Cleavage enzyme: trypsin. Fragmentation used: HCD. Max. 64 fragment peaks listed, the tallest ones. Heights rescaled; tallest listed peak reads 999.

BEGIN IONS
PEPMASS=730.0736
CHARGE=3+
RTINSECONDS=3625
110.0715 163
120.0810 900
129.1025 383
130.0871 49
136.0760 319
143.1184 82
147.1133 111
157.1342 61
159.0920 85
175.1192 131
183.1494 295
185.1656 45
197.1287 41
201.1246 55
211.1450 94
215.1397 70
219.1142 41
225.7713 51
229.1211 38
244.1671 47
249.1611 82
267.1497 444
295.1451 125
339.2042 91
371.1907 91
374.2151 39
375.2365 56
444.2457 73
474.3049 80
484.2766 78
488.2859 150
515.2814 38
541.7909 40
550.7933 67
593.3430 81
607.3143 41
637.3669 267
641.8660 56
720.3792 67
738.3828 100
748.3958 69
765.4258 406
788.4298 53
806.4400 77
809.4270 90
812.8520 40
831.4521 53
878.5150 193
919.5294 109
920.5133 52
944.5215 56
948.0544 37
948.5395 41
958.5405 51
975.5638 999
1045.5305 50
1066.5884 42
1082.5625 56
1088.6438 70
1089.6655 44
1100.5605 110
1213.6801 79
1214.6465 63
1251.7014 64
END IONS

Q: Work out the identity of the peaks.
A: 175.1192 (y1 +R) | 375.2365 (y3 +LS) | 474.3049 (y4 +V) | 637.3669 (y5 +Y) | 765.4258 (y6 +Q) | 878.5150 (y7 +I) | 975.5638 (y8 +P) | 488.2859 (y8²⁺) | 1088.6438 (y9 +I) | 1251.7014 (y10 +Y) | 295.1451 (b2 +FF) | 738.3828 (b6) | 809.4270 (b7 +A) | 550.7933 (b9²⁺ +KY) | 748.3958 (y6-NH3) | 374.2151 (y6-H2O²⁺) | 958.5405 (y8-NH3) | 720.3792 (b6-H2O) | 1082.5625 (b9-H2O) | 541.7909 (b9-H2O²⁺) | 267.1497 (a2) | 183.1494 (IP-CO internal) | 201.1246 (LS internal) | 211.1450 (IP internal) | 339.2042 (PIQ internal) | 444.2457 (SDKI internal) | 120.0810 (F immonium) | 136.0760 (Y immonium)

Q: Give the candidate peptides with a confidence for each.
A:
  FFSDKIAKYIPIQYVLSR	99%

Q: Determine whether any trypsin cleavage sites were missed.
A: The chain stayed uncut after K5 and K8, which makes 2.

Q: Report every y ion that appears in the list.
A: y1, y3, y4, y5, y6, y7, y8, y9 and y10.

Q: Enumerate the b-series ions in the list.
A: b2, b6, b7 and b9.